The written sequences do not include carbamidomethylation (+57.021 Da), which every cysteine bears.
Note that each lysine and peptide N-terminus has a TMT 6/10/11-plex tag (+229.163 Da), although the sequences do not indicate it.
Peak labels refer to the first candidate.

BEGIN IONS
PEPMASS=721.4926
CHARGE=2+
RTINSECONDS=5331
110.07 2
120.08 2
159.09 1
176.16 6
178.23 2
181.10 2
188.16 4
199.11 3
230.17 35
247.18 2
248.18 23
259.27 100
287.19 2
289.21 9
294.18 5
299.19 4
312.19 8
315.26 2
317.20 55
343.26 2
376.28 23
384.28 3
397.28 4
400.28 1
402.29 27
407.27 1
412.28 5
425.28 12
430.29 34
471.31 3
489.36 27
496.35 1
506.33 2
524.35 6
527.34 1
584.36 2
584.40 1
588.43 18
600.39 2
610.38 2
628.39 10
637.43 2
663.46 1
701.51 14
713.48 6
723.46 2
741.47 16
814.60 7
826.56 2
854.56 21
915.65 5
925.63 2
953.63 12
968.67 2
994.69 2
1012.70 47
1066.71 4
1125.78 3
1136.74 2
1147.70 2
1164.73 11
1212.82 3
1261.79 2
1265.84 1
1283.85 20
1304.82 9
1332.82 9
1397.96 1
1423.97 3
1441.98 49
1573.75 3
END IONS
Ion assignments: internal PT-H2O 181.10, internal PT 199.11, intact tag 230.17, a(1) 289.21, internal IPT-H2O 294.18, internal IPT 312.19, b(1) 317.20, y(1) 376.28, a(2) 402.29, b(2)-H2O 412.28, internal IPTL 425.28, b(2) 430.29, y(2) 489.36, internal PTLLV 524.35, b(3) 527.34, y(3) 588.43, a(4) 600.39, b(4)-H2O 610.38, b(4) 628.39, internal PTLLVL 637.43, y(4) 701.51, a(5) 713.48, b(5)-H2O 723.46, b(5) 741.47, y(5) 814.60, a(6) 826.56, b(6) 854.56, y(6) 915.65, a(7) 925.63, b(7) 953.63, y(7)-H2O 994.69, y(7) 1012.70, b(8) 1066.71, y(8) 1125.78, precursor 1441.98
Candidate peptides:
1. SIPTLLVLK | very high
PTMs: only the fixed ones
Monoisotopic mass: 1440.9685 Da
Protein: Thioredoxin (trxA, P14949)
Protein positions: 71-79
Measured neutral mass: 1440.971 Da
Specificity: one end was not made by the enzyme

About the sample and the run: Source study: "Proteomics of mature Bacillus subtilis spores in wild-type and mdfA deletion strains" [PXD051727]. The sample originates from Bacillus subtilis PY79. Sample conditions: strain: PY79; material: mature spores; extract: high pH reversed-phase peptide fraction; fraction: 8. Digestion protease: trypsin. Acquisition instrument: Orbitrap Fusion.